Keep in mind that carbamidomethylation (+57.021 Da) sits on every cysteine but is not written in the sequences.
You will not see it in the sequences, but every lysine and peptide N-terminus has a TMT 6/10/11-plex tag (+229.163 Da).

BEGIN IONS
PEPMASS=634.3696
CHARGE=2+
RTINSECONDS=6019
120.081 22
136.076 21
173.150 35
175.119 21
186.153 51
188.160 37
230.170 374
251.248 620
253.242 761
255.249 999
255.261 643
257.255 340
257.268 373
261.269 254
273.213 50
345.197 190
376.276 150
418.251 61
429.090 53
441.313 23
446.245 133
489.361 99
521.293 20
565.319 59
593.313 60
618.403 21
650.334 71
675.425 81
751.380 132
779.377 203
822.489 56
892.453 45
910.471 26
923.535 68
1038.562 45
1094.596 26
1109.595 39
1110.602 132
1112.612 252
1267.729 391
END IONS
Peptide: DTFGELK (0.99)
Cleavages seen: 6 of 6
From protein: Fumarate lyase N-terminal domain-containing protein (A0A3Q2G996)
Protein positions: 44-50
Precursor neutral mass: 1266.725 Da
Residues whose order the peaks leave open: none
Labelled peaks: 120.081 = imm(F), 230.170 = intact tag, 345.197 = b1, 376.276 = y1, 418.251 = a2, 446.245 = b2, 489.361 = y2, 565.319 = a3, 593.313 = b3, 618.403 = y3, 650.334 = b4, 675.425 = y4, 751.380 = a5, 779.377 = b5, 822.489 = y5, 892.453 = b6, 923.535 = y6, 1267.729 = parent

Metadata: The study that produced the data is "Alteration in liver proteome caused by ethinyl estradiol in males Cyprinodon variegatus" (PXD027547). Sample from Cyprinodon variegatus. Conditions of this sample: run type: fraction series; material: liver; sex: male; TMT mix: 5 ethinyl estradiol 100 ng/L pools and 5 solvent control (DMSO) pools; time: 7 days exposure. The peptides come from proteins digested with trypsin. Measurements were performed with LTQ Orbitrap Elite as the instrument.